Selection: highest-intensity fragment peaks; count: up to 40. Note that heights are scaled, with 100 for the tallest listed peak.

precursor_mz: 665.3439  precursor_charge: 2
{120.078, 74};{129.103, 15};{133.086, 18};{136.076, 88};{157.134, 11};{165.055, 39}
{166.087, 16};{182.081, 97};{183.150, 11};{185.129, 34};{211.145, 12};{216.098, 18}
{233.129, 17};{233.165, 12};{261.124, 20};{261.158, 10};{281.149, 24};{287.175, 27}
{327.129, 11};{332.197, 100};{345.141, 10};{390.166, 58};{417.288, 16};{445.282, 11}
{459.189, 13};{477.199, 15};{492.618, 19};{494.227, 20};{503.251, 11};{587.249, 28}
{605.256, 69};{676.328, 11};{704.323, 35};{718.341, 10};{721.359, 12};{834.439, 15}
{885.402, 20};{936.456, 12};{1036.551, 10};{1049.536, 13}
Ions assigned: y(1) at 182.081, y(2) at 281.149, y(7) at 885.402, b(2) at 185.129, b(3) at 332.197, b(4) at 445.282, b(7) at 834.439, b(9) at 1049.536, a(2) at 157.134, a(4) at 417.288, internal ESQ-H2O at 327.129, internal ESQ at 345.141, internal PYE at 390.166, internal PYES at 477.199, internal LPYE at 503.251, internal PYESQ at 605.256, internal PYESQV at 704.323, imm Y at 136.076
Ranked matches:
  IAFLPYESQVY: 99%
Elemental formula: C65H92N12O18
Monoisotopic mass: 1328.6653 Da
Mass error: +6.0 ppm
Explained intensity: 60%
Backbone bonds with an ion: 6 of 10
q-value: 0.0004
Measured neutral mass: 1328.673 Da
Residues whose order the peaks leave open: I1-A2, P5-E7, S8-Q9

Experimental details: Sample origin: Homo sapiens. The study identifies influenza B virus peptides presented by HLA-B*07:02, -B*08:01 and -B*35:01, using C1R B-lymphoblastoid cells transfected with each allele, infected with influenza B or left uninfected, and profiling HLA class I immunopeptidomes. This deposit holds the uninfected C1R.B*07:02 and C1R.B*35:01 samples, each split into 9 peptide fraction pools. No protease digestion was performed before the peptides were measured. Spectrometer: Q Exactive.